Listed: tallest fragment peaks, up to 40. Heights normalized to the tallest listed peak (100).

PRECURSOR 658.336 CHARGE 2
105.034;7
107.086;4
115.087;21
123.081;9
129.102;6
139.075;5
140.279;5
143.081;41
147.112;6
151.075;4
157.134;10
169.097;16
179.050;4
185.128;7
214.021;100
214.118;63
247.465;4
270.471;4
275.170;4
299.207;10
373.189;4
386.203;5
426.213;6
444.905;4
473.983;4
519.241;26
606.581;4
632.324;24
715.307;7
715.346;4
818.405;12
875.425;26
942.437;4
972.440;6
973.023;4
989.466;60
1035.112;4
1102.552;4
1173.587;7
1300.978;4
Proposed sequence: AAALNGWIDEQK - very strong, 99%
Calculated mass: 1314.6568 Da; Matched intensity: 60%; Bonds covered: 9 of 11; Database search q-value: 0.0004; Species: Synechocystis sp.
Labelled peaks: y1 +K 147.112 | y2 +Q 275.170 | y4 +DE 519.241 | y5 +I 632.324 | y6 +W 818.405 | y7 +G 875.425 | y8 +N 989.466 | y9 +L 1102.552 | y10 +A 1173.587 | b2 +AA 143.081 | b3 +A 214.118 | y1-H2O 129.102 | y3-H2O 386.203 | y8-NH3 972.440 | a2 115.087 | internal AL-CO 157.134 | internal AL 185.128

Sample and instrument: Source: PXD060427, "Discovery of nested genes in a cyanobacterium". Sample organism: Synechocystis sp. PCC 6803. Recorded for this sample: strain: PCC 6803 wild type; material: cells; genotype: wild type carrying rhamnose-inducible FLAG-tagged protein plasmid; medium: CD medium, high-density cultivation; time: 24 h after rhamnose induction; extract: anti-FLAG co-immunoprecipitation eluate. The digest was prepared with trypsin. MS instrument: Q Exactive HF. These are deconvoluted peaks, so an ion of higher charge, the precursor included, can appear at its 1+ m/z.